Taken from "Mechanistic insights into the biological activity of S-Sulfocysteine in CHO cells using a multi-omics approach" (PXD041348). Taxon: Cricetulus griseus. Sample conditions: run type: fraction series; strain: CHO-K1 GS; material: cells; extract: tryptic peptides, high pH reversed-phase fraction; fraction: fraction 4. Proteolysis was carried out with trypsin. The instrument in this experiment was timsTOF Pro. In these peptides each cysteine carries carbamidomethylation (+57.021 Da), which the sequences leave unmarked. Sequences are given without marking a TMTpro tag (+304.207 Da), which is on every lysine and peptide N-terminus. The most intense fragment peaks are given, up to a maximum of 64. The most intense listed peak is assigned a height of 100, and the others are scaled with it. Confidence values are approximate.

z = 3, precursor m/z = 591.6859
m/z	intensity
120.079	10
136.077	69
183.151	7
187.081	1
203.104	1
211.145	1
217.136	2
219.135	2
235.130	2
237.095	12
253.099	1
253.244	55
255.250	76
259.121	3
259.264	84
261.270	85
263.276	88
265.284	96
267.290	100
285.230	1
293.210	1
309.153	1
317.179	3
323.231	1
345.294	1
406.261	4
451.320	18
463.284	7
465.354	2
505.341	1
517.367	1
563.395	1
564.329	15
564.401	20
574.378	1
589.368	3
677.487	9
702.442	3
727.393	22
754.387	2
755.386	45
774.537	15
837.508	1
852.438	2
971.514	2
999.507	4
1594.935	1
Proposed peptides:
1. TGEYPFPLIK (near certain)
Mass error: -0.6 ppm; Bond coverage: 8 of 9; Taxon: Cricetulus griseus; Order not shown by the fragments: E3-Y4
Fragment matches: 120.08 is immonium F, 136.08 is immonium Y, 406.26 is b1, 451.32 is y1, 463.28 is b2, 564.33 is a3, 564.40 is y2, 677.49 is y3, 727.39 is a4, 755.39 is b4, 774.54 is y4, 852.44 is b5, 971.51 is a6, 999.51 is b6